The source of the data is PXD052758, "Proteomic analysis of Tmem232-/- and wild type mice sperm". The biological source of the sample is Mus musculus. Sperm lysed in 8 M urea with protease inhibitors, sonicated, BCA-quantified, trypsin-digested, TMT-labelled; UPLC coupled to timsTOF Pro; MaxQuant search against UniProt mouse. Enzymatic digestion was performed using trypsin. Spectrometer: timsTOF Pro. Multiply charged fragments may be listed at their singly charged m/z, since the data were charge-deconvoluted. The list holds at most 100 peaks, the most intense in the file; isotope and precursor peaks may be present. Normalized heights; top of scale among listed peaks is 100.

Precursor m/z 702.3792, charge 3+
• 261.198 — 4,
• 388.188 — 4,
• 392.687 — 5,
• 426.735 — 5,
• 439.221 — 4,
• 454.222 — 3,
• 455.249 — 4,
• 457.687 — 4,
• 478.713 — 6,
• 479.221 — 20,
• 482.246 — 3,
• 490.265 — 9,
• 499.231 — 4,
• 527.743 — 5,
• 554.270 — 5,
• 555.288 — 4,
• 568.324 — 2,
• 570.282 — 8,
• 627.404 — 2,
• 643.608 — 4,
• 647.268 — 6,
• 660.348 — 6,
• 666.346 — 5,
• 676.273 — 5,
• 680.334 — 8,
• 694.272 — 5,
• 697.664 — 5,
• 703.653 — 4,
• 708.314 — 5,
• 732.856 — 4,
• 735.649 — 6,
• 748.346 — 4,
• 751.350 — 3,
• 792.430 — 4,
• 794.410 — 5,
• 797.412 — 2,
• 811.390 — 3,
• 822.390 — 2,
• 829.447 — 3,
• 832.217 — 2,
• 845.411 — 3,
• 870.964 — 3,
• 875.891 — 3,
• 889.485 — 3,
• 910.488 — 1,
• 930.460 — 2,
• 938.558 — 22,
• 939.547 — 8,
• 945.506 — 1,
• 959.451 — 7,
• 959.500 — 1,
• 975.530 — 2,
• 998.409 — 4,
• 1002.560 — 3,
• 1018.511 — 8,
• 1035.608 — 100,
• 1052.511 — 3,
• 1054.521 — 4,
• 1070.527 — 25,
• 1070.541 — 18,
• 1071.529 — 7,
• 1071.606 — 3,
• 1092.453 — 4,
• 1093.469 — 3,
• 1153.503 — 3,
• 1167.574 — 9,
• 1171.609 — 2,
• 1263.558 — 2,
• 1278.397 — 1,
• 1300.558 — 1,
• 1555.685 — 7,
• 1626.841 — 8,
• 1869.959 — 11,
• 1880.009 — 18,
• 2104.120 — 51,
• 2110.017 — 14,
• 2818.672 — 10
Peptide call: PQTDKQVC[Carbamidomethyl]IPPELPELLK
Confidence: 90%
Next best: nothing close
Modified residues: carbamidomethylation on C8 | Formula: C94H157N23O29S | Theoretical neutral mass: 2104.1238 Da | Precursor mass error: -3.8 ppm | Bond coverage: 6 of 17 | Species: Mus musculus
Assignments:
| m/z | ion |
|---|---|
| 938.558 | y8 |
| 1035.608 | y9 |
| 1880.009 | y16 |
| 570.282 | b5 |
| 797.412 | b7 |
| 479.221 | b8++ |
| 1070.527 | b9 |
| 1167.574 | b10 |
| 680.334 | b6-H2O |
| 1052.511 | b9-H2O |
| 1071.529 | b9 M+1 |